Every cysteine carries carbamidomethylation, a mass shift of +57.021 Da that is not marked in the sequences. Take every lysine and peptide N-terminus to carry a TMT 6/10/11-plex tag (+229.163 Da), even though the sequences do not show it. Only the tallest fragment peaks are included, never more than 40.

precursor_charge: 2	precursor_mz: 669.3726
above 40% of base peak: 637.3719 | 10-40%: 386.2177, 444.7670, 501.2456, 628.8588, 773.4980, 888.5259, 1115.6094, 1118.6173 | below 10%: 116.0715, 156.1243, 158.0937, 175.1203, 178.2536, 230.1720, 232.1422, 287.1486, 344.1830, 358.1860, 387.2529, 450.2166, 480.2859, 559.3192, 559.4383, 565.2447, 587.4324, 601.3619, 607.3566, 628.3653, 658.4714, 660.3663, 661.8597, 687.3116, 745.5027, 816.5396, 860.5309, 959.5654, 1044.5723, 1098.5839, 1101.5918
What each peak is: 175.1203 (y1), 232.1422 (y2), 450.2166 (y4), 565.2447 (y5), 587.4324 (b1), 658.4714 (b2), 773.4980 (b3), 888.5259 (b4), 444.7670 (b4^2), 959.5654 (b5), 480.2859 (b5^2), 158.0937 (y1-17), 386.2177 (y4-64), 501.2456 (y5-64), 687.3116 (y7-64), 559.4383 (a1), 745.5027 (a3), 860.5309 (a4), 637.3719 (precursor-64^2), 660.3663 (precursor-18^2), 230.1720 (intact tag)
Likeliest peptide: KADDAM(ox)GR
Estimated probability: 99%
Calculated mass: 1336.7175 Da
Matched intensity: 71%
Bonds covered: 7 of 7

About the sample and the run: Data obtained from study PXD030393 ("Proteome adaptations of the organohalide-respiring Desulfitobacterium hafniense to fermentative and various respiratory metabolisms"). The biological material was derived from Desulfitobacterium hafniense DCB-2. Proteolysis was carried out with trypsin. The measurements used Orbitrap Fusion Lumos as the mass spectrometer and HCD for fragmentation.